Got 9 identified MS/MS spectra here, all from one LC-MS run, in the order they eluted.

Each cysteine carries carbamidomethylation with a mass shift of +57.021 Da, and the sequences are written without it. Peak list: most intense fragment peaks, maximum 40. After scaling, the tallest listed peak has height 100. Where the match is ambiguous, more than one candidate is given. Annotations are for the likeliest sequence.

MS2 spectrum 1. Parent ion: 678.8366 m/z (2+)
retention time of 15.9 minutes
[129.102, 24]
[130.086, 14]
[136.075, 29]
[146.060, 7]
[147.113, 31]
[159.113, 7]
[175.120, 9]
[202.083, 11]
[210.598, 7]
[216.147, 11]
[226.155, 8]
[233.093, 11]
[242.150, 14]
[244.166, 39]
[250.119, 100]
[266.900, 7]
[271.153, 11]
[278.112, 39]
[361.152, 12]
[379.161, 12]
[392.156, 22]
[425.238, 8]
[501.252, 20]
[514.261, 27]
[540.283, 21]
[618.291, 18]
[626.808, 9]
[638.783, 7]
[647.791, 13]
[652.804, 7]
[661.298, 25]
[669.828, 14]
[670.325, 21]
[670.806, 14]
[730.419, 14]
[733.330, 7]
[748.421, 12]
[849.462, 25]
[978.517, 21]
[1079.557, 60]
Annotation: 147.113 is y1, 748.421 is y7, 849.462 is y8, 425.238 is y8++, 978.517 is y9, 1079.557 is y10, 540.283 is y10++, 278.112 is b2, 379.161 is b3, 129.102 is y1-H2O, 130.086 is y1-NH3, 361.152 is b3-H2O, 250.119 is a2, 669.828 is parent-H2O++, 670.325 is parent-NH3++, 136.075 is immonium Y
Peptide candidates:
1. NYTETSGKETVK (0.90)
Elemental formula: C57H93N15O23; Intensity explained: 58%

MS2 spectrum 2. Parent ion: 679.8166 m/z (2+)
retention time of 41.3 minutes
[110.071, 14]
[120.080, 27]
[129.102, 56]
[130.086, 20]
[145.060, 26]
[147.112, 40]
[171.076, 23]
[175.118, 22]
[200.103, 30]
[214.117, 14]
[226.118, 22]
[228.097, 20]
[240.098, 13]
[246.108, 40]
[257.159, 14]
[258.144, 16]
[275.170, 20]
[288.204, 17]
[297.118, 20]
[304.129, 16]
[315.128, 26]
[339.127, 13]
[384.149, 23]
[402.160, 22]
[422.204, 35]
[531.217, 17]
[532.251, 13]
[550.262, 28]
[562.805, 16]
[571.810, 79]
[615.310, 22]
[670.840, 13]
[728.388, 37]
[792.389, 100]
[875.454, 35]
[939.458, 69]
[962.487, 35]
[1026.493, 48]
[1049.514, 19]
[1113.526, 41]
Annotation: 147.112 is y1, 275.170 is y2, 422.204 is y3, 550.262 is y4, 792.389 is y6, 939.458 is y7, 1026.493 is y8, 1113.526 is y9, 145.060 is b2, 246.108 is b3, 129.102 is y1-H2O, 130.086 is y1-NH3, 257.159 is y2-H2O, 258.144 is y2-NH3, 532.251 is y4-H2O, 615.310 is y5-CH4SO, 728.388 is y6-CH4SO, 875.454 is y7-CH4SO, 962.487 is y8-CH4SO, 228.097 is b3-H2O, 315.128 is b4-H2O, 402.160 is b5-H2O, 120.080 is immonium F
Peptide candidates:
1. SGTSSFLEQM[+15.9949]QK (0.99)
Elemental formula: C56H91N15O22S; Intensity explained: 68%

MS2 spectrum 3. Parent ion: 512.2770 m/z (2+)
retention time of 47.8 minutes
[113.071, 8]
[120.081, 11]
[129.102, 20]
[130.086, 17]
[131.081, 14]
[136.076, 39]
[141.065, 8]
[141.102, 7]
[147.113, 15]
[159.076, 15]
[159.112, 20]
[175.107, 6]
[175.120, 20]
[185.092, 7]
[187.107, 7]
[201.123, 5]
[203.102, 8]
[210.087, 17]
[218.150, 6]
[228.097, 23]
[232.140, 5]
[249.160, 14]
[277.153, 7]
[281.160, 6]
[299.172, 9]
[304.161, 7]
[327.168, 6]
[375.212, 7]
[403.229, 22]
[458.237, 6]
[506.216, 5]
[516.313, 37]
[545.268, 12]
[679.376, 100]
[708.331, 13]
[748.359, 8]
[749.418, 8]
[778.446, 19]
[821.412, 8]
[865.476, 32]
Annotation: 175.120 is y1, 304.161 is y2, 403.229 is y3, 516.313 is y4, 679.376 is y5, 778.446 is y6, 865.476 is y7, 159.076 is b2, 141.065 is b2-H2O, 228.097 is b3-H2O, 327.168 is b4-H2O, 131.081 is a2, 159.112 is internal-SV-CO, 187.107 is internal-SV, 249.160 is internal-YL-CO, 277.153 is internal-YL, 136.076 is immonium Y
Peptide candidates:
1. GTSVYLVER (0.99)
Elemental formula: C45H74N12O15; Intensity explained: 65%

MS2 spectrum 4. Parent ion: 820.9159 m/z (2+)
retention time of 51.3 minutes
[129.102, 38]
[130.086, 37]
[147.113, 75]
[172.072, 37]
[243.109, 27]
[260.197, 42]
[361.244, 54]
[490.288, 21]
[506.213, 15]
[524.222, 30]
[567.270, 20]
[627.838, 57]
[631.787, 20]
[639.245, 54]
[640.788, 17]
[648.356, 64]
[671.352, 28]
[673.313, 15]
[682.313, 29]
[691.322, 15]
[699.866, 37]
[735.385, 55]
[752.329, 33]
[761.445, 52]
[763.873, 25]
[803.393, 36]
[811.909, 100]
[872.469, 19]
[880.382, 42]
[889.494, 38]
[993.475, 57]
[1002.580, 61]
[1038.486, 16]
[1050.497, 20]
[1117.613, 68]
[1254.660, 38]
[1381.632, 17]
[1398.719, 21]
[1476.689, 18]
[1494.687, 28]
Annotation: 147.113 is y1, 260.197 is y2, 361.244 is y3, 490.288 is y4, 648.356 is y6, 761.445 is y7, 889.494 is y8, 1002.580 is y9, 1117.613 is y10, 1254.660 is y11, 627.838 is y11++, 671.352 is y12++, 1398.719 is y13, 699.866 is y13++, 735.385 is y14++, 172.072 is b2, 243.109 is b3, 524.222 is b6, 639.245 is b7, 752.329 is b8, 880.382 is b9, 993.475 is b10, 1050.497 is b11, 1381.632 is b14, 691.322 is b14++, 129.102 is y1-H2O, 130.086 is y1-NH3, 872.469 is y8-NH3, 506.213 is b6-H2O, 567.270 is b12-H2O++, 631.787 is b13-H2O++, 682.313 is b14-H2O++, 811.909 is parent-H2O++
Peptide candidates:
1. GNAGSHDLQLGTETLK (0.99)
Elemental formula: C68H113N21O26; Intensity explained: 90%

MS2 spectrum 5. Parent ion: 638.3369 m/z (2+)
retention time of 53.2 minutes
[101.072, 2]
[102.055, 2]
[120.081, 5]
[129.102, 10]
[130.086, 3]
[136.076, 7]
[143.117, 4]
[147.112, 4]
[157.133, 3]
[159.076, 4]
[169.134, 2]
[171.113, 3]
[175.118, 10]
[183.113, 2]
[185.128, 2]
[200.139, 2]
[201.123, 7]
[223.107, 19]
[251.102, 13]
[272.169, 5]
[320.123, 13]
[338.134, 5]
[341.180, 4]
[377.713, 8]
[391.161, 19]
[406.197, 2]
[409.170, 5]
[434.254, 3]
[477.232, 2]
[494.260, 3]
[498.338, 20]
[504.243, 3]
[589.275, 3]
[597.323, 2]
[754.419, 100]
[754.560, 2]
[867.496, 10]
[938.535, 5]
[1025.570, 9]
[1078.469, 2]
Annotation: 175.118 is y1, 272.169 is y2, 754.419 is y7, 377.713 is y7++, 867.496 is y8, 434.254 is y8++, 938.535 is y9, 1025.570 is y10, 251.102 is b2, 338.134 is b3, 409.170 is b4, 320.123 is b3-H2O, 391.161 is b4-H2O, 504.243 is b5-H2O, 223.107 is a2, 157.133 is internal-AL-CO, 159.076 is internal-SA, 185.128 is internal-AL, 101.072 is immonium Q, 136.076 is immonium Y
Peptide candidates:
1. SYSALPASQVPR (0.99)
Elemental formula: C56H90N16O18; Intensity explained: 74%

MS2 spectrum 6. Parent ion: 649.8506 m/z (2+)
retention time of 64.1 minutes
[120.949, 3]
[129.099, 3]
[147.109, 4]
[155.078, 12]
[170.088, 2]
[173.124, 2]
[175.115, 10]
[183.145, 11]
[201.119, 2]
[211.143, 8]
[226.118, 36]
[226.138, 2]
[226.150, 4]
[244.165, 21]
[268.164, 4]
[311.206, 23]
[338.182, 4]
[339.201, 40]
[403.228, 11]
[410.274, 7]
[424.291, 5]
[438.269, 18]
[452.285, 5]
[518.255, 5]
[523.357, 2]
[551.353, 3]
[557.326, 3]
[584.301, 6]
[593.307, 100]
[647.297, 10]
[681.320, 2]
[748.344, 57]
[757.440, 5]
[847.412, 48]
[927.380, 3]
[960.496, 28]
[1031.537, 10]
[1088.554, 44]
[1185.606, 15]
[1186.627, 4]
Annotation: 403.228 is y3, 518.255 is y4, 647.297 is y5, 748.344 is y6, 847.412 is y7, 960.496 is y8, 1031.537 is y9, 1088.554 is y10, 1185.606 is y11, 593.307 is y11++, 211.143 is b2, 268.164 is b3, 339.201 is b4, 452.285 is b5, 551.353 is b6, 584.301 is y11-H2O++, 311.206 is a4, 424.291 is a5, 523.357 is a6, 226.118 is internal-PGA, 438.269 is internal-PGALV
Peptide candidates:
1. IPGALVTEDVER (0.99)
Elemental formula: C56H95N15O20; Intensity explained: 82%

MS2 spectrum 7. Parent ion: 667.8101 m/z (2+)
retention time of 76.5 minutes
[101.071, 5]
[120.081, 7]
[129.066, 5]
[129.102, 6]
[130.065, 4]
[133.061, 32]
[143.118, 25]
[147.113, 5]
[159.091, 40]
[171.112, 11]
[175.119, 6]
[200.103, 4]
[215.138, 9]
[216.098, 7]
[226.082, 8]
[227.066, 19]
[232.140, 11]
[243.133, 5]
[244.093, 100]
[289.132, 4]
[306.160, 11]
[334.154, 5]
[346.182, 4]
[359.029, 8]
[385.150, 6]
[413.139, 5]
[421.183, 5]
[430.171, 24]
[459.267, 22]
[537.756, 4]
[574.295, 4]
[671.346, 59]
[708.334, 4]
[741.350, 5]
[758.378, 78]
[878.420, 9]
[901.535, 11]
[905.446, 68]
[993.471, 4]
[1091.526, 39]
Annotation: 175.119 is y1, 232.140 is y2, 346.182 is y3, 459.267 is y4, 574.295 is y5, 671.346 is y6, 758.378 is y7, 905.446 is y8, 1091.526 is y9, 244.093 is b2, 430.171 is b3, 741.350 is y7-NH3, 537.756 is y9-NH3++, 226.082 is b2-H2O, 227.066 is b2-NH3, 216.098 is a2, 306.160 is internal-WF-CO, 334.154 is internal-WF, 421.183 is internal-WFS, 101.071 is immonium Q, 120.081 is immonium F, 159.091 is immonium W
Peptide candidates:
1. DQWFSPDINGR (0.99)
Elemental formula: C59H83N17O19; Intensity explained: 77%

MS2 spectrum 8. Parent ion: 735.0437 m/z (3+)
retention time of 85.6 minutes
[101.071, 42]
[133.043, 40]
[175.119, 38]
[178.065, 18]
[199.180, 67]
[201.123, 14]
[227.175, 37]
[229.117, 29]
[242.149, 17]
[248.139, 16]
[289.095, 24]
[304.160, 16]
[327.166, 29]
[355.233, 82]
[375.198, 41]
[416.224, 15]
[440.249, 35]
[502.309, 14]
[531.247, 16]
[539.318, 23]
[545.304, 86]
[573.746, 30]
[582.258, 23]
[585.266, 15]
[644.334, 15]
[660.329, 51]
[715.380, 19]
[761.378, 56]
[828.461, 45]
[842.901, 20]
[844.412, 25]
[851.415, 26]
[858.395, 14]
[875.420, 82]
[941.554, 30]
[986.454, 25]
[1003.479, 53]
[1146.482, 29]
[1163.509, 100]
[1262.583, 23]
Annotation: 175.119 is y1, 304.160 is y2, 375.198 is y3, 545.304 is y5, 660.329 is y6, 761.378 is y7, 875.420 is y8, 1003.479 is y9, 1163.509 is y10, 582.258 is y10++, 1262.583 is y11, 851.415 is y16++, 227.175 is b2, 355.233 is b3, 828.461 is b8, 858.395 is y8-NH3, 986.454 is y9-NH3, 1146.482 is y10-NH3, 573.746 is y10-NH3++, 842.901 is y16-NH3++, 199.180 is a2, 242.149 is internal-IQ, 289.095 is internal-CQ, 327.166 is internal-PTGA, 440.249 is internal-PTGAL, 539.318 is internal-PTGALV, 101.071 is immonium Q, 133.043 is immonium C(cam)
Peptide candidates:
1. LIQFPTGALVCQNTDGLAER (0.99)
Elemental formula: C95H155N27O31S; Intensity explained: 84%

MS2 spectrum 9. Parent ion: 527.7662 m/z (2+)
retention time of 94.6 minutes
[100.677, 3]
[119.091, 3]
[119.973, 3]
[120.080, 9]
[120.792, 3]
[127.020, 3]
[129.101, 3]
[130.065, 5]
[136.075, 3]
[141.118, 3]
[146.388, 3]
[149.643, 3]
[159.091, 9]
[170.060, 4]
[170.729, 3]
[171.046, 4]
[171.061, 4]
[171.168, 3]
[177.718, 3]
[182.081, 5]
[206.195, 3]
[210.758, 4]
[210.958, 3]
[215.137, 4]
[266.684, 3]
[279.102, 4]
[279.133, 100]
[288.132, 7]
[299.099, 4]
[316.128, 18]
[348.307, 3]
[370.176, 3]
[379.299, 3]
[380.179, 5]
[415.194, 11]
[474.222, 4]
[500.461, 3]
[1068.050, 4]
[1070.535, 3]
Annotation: 182.081 is y1, 279.133 is y2, 380.179 is y3, 316.128 is b2, 415.194 is b3, 288.132 is a2, 215.137 is internal-LT, 120.080 is immonium F, 136.075 is immonium Y, 159.091 is immonium W
Peptide candidates:
1. WEVFLTPY (0.99)
Elemental formula: C54H71N9O13; Intensity explained: 64%

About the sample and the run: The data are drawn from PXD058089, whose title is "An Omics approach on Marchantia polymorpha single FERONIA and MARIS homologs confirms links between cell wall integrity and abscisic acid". The sample material stems from Marchantia polymorpha. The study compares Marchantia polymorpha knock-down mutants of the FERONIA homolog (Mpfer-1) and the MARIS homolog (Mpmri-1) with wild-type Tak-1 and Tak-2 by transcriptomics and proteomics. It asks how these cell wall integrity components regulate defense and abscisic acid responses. Sample details: run type: fraction series; material: thallus with rhizoids; pooled conditions: Tak-1, Tak-2, Mpfer-1, Mpmri-1; extract: strong cation exchange fractionation; fraction: SCX fraction 6. Peptides were produced with trypsin as the protease. These are HCD spectra acquired on Q Exactive Plus.